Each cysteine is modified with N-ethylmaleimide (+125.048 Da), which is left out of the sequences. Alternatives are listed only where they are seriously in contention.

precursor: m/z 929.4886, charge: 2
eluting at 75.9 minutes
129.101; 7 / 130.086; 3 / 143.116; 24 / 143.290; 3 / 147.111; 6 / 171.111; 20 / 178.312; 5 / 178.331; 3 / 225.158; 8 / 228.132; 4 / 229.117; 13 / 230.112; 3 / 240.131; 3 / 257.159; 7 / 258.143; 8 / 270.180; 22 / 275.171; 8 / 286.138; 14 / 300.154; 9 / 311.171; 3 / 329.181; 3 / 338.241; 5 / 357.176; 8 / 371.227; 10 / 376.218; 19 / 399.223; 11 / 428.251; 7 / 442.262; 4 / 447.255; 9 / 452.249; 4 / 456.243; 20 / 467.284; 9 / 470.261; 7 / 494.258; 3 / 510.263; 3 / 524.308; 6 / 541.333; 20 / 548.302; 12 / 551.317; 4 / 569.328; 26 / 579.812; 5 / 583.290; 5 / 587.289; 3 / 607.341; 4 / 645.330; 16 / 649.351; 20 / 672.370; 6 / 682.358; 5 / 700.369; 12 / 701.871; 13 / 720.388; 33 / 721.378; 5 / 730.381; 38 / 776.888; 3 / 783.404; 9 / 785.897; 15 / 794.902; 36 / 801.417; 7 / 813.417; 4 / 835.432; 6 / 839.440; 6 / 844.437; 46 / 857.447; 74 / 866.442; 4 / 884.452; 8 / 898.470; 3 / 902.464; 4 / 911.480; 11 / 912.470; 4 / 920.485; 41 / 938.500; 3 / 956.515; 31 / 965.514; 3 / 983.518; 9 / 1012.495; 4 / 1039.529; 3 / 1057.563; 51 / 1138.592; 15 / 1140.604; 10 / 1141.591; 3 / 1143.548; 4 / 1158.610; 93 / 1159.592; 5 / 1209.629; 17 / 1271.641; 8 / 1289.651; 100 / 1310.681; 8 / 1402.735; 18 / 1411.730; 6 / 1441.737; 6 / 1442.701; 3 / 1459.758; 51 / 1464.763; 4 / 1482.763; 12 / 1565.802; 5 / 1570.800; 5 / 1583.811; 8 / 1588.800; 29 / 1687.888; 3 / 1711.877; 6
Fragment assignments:
y1 +K: 147.111
y2 +Q: 275.171
y3 +T: 376.218
y4 +A: 447.255
y5 +T: 548.302
y6 +T: 649.351
y7 +A: 720.388
y8 +H: 857.447
y9 +V: 956.515
y10 +T: 1057.563
y11 +T: 1158.610
y11++: 579.812
y12 +M: 1289.651
y12++: 645.330
y13 +L: 1402.735
y13++: 701.871
y14 +G: 1459.758
y14++: 730.381
y15 +E: 1588.800
y15++: 794.902
y16++ +V: 844.437
b2 +GI: 171.111
b3 +V: 270.180
b4 +E: 399.223
b5 +G: 456.243
b6 +L: 569.328
b7 +M: 700.369
b8 +T: 801.417
b9 +T: 902.464
b11 +VH: 1138.592
b12 +A: 1209.629
b13 +T: 1310.681
b14 +T: 1411.730
b15 +A: 1482.763
b16 +T: 1583.811
b17 +Q: 1711.877
y1-H2O: 129.101
y1-NH3: 130.086
y2-H2O: 257.159
y2-NH3: 258.143
y8-H2O: 839.440
y9-H2O: 938.500
y11-H2O: 1140.604
y11-NH3: 1141.591
y12-H2O: 1271.641
y14-H2O: 1441.737
y14-H2O++: 721.378
y15-H2O: 1570.800
y15-H2O++: 785.897
y16-H2O++: 835.432
b6-H2O: 551.317
b7-H2O: 682.358
b8-H2O: 783.404
b9-H2O: 884.452
b10-H2O: 983.518
b15-H2O: 1464.763
b16-H2O: 1565.802
a2: 143.116
a4: 371.227
a5: 428.251
a6: 541.333
a7: 672.370
parent-H2O++: 920.485
int. VE: 229.117
int. TQ: 230.112
int. VEG: 286.138
int. EGL: 300.154
Call: GIVEGLMTTVHATTATQK
Confidence: almost certain
Molecular formula: C79H136N22O27S
Bond coverage: 16 of 17
Measured neutral mass: 1856.963 Da
Specificity: one end was not made by the enzyme
Stretches of unproven order: G1-I2

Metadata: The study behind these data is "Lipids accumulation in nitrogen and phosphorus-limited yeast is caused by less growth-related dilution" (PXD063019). Species listed for the study: Yarrowia lipolytica and Rhodotorula toruloides. Sample details: strain: IFO0880; material: cells; method: label-free data-dependent acquisition, Orbitrap Fusion Lumos. Protease: trypsin. Fragmentation = HCD.